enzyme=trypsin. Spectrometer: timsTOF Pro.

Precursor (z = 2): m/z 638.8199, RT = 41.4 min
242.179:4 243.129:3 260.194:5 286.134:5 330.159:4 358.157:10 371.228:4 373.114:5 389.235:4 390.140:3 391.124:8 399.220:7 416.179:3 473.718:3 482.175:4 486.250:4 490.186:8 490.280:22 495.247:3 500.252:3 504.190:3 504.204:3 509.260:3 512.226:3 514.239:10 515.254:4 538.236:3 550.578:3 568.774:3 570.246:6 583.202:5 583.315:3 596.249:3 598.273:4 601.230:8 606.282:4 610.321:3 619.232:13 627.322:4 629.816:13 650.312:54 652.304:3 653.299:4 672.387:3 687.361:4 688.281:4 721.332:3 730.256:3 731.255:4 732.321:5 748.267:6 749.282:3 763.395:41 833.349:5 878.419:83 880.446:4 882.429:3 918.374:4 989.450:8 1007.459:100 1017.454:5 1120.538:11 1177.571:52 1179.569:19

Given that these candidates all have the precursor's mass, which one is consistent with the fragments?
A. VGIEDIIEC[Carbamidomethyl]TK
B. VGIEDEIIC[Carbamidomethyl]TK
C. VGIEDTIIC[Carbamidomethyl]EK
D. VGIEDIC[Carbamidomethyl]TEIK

It is D, VGIEDIC[Carbamidomethyl]TEIK. Matched fragment ions of the b and y series: 7 for A, 6 for B, 6 for C and 11 for D.

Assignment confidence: 99%
Fragment matches: 260.194 [y2 +IK] | 389.235 [y3 +E] | 490.280 [y4 +T] | 650.312 [y5 +C[Carbamidomethyl]] | 763.395 [y6 +I] | 878.419 [y7 +D] | 1007.459 [y8 +E] | 1120.538 [y9 +I] | 1177.571 [y10 +G] | 399.220 [b4] | 514.239 [b5 +D] | 627.322 [b6 +I] | 1017.454 [b9 +C[Carbamidomethyl]TE] | 371.228 [y3-H2O] | 989.450 [y8-H2O] | 242.179 [a3] | 486.250 [a5] | 629.816 [parent-H2O^2+] | 243.129 [int. IE] | 358.157 [int. IED] | 373.114 [int. C[Carbamidomethyl]TE-H2O] | 391.124 [int. C[Carbamidomethyl]TE] | 504.204 [int. IC[Carbamidomethyl]TE]